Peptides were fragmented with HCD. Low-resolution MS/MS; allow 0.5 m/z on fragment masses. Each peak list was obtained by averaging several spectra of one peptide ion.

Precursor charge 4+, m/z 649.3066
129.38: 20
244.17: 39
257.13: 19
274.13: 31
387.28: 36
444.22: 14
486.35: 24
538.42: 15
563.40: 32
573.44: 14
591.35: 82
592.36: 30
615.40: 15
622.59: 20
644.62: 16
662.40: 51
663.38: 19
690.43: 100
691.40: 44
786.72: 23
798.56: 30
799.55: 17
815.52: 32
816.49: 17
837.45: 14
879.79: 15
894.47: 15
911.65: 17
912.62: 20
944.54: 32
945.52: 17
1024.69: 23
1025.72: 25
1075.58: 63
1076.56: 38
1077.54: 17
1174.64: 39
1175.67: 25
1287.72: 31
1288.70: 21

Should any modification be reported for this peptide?
Yes. On the peptide: oxidation on M7.

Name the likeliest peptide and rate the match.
{"DRDGFVM(+15.99)GEGAGVLVMESLEHAMK": "very strong"}

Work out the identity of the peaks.
* 690.43 = b6
* 591.35 = b5
* 1075.58 = y9
* 662.40 = a6
* 691.40 = b6 M+1
* 244.17 = a2
* 1174.64 = y10
* 1076.56 = y9 M+1
* 387.28 = b3
* 944.54 = y8
* 815.52 = y7
* 1287.72 = y11
* 592.36 = b5 M+1
* 1175.67 = y10 M+1
* 486.35 = y4
* 786.72 = y15^2+
* 1288.70 = y11 M+1
* 816.49 = y7 M+1
* 945.52 = y8 M+1
* 644.62 = y11^2+
* 879.79 = y17^2+
* 615.40 = y5
* 538.42 = y9^2+
* 894.47 = b8
* 444.22 = b4
* 837.45 = b7

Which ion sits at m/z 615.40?
m/z 615.40 is assigned as y5, that is, the last 5 residues (EHAMK), charge 1+.

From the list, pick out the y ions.
y4, y5, y7, y8, y9, y10, y11, y15 and y17.